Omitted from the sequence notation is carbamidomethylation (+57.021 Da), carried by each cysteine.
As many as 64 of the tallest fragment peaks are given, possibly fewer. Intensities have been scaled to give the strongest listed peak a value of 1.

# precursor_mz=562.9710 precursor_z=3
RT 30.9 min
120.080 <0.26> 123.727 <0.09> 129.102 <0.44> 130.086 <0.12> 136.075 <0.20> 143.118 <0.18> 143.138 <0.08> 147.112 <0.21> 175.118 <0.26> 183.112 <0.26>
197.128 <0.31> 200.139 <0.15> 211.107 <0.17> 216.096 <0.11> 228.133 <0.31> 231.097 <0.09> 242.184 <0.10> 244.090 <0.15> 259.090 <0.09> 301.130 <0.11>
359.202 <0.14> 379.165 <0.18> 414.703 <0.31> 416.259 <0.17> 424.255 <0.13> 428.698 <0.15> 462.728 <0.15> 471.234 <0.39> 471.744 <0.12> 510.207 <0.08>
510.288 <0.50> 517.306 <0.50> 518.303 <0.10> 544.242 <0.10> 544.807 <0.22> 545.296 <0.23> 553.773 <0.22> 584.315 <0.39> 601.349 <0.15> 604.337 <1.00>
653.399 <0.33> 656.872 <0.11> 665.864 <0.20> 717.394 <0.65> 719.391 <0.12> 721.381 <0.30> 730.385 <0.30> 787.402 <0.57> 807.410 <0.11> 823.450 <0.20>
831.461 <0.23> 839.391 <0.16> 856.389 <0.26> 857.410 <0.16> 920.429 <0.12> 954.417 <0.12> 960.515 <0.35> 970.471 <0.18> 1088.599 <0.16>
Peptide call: LNEELKENISTLQR - 99%
PTMs: none | Precursor error: -2.2 ppm | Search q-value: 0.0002 | Protein match: Golgin subfamily A conserved domain-containing protein (golg-2, Q19989) | Protein positions: 561-574 | Order not fixed by the main ion series: L12-Q13
Interpreted peaks: y(1) = 175.118, a(2) = 200.139, b(2)-NH3 = 211.107, int NE-CO = 216.096, b(2) = 228.133, int EE-CO = 231.097, int LK = 242.184, int NE = 244.090, int EE = 259.090, y(3) = 416.259, y(8)-H2O(2+) = 471.744, y(4) = 517.306, y(9)(2+) = 544.807, y(10)(2+) = 601.349, y(5) = 604.337, y(11)(2+) = 665.864, y(12)-H2O(2+) = 721.381, y(12)(2+) = 730.385, y(13)(2+) = 787.402, y(7) = 831.461, y(8) = 960.515, b(8) = 970.471, y(9) = 1088.599

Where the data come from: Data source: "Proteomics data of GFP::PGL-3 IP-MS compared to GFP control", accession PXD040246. Origin (species): Caenorhabditis elegans. Recorded for this sample: material: embryos; treatment: heat stress (26 °C); extract: GFP-Trap immunoprecipitation. The sample was digested using trypsin. The instrument was Orbitrap Exploris 480, and the fragmentation method was HCD.